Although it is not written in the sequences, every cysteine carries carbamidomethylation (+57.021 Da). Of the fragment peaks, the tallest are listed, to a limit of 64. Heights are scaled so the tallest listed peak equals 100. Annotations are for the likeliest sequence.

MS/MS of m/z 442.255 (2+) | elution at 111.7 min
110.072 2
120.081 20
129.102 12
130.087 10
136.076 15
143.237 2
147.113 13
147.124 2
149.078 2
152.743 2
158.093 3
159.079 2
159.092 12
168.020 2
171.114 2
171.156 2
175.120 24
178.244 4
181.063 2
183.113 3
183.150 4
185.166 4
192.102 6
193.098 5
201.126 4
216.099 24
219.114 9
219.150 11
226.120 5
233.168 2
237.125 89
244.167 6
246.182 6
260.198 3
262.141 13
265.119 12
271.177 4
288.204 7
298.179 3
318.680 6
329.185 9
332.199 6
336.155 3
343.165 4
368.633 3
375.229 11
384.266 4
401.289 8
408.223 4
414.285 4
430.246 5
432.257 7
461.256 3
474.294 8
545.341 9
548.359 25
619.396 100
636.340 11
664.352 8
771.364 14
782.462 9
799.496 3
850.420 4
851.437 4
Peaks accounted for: y1 (175.120); y2 (288.204); y3 (401.289); y4 (548.359); y5 (619.396); y6 (782.462); b2 (265.119); b3 (336.155); y1-NH3 (158.093); y2-NH3 (271.177); y3-NH3 (384.266); a2 (237.125); internal-AF (219.114); internal-AFL (332.199); imm F (120.081); imm Y (136.076)
Peptide call: TYAFLLR
Assignment confidence: near certain, 99%
Modifications: none
Formula: C43H66N10O10
Bonds covered: 6 of 6
Protein: Spliceosome associated factor 3, U4/U6 recycling protein (sart-3, Q17430)
Residues: 360-366
Organism: Caenorhabditis elegans
Residues whose order the peaks leave open: none

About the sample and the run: This one is from Caenorhabditis elegans. The study asks how two protective Pseudomonas isolates from the natural C. elegans microbiota change the host proteome. Wild-type worms were raised on peptone-free medium plates with lawns of P. lurida MYb11, P. fluorescens MYb115 or the control E. coli OP50, and were harvested as young adults, with four biological replicates per diet. Sample conditions: material: whole body; genotype: wild type; treatment: Pseudomonas lurida MYb11; time: 12 h post L4 (young adult); medium: peptone-free medium plates. The peptides result from digestion with trypsin. These are HCD spectra acquired on Orbitrap Fusion Lumos.